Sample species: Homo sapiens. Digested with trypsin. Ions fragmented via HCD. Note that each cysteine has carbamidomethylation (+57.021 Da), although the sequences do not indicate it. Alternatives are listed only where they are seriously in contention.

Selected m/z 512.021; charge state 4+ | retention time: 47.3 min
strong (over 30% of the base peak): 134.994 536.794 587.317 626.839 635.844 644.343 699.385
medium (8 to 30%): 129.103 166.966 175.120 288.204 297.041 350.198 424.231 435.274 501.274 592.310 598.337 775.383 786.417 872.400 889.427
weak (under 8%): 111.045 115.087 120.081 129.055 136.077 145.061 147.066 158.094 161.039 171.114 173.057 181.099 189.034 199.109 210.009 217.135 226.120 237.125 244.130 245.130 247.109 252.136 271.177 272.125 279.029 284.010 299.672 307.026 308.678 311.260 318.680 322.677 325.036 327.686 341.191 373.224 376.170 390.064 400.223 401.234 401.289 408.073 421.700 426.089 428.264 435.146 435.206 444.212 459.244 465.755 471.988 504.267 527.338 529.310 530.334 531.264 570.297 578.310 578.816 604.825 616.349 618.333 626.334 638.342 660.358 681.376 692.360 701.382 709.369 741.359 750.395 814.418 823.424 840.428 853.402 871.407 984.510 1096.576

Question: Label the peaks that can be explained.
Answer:
175.120  y1
288.204  y2
401.289  y3
530.334  y4
401.234  y6^2
465.755  y7^2
501.274  y8^2
536.794  y9^2
587.317  y10^2
635.844  y11^2
424.231  y11^3
823.424  y14^2
173.057  b2
272.125  b3
400.223  b4
644.343  b6
322.677  b6^2
775.383  b7
158.094  y1-NH3
271.177  y2-NH3
984.510  y8-NH3
578.310  y10-H2O^2
626.839  y11-H2O^2
692.360  y12-H2O^2
814.418  y14-H2O^2
626.334  b6-H2O
145.061  a2
244.130  a3
616.349  a6
171.114  internal PT-CO
181.099  internal PT-H2O
199.109  internal PT
217.135  internal PF-CO
245.130  internal PF
373.224  internal KPF
376.170  internal PFM
504.267  internal KPFM
120.081  F immonium
578.816  y10-H2O^2+i

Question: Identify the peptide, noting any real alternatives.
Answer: N(deam)GVKPFMPTAAERDEILR
How sure: 0.99

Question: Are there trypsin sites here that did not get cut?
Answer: 1 found, after R13.

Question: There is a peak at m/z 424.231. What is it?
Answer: Peak m/z 424.231 -> y11^3: the last 11 residues (PTAAERDEILR), charge 3+.

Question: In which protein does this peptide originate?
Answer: Coiled-coil-helix-coiled-coil-helix domain-containing protein 7 (CHCHD7, Q9BUK0), residues 61 to 78.

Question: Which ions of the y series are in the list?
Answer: y1, y2, y3, y4, y6, y7, y8, y9, y10, y11 and y14.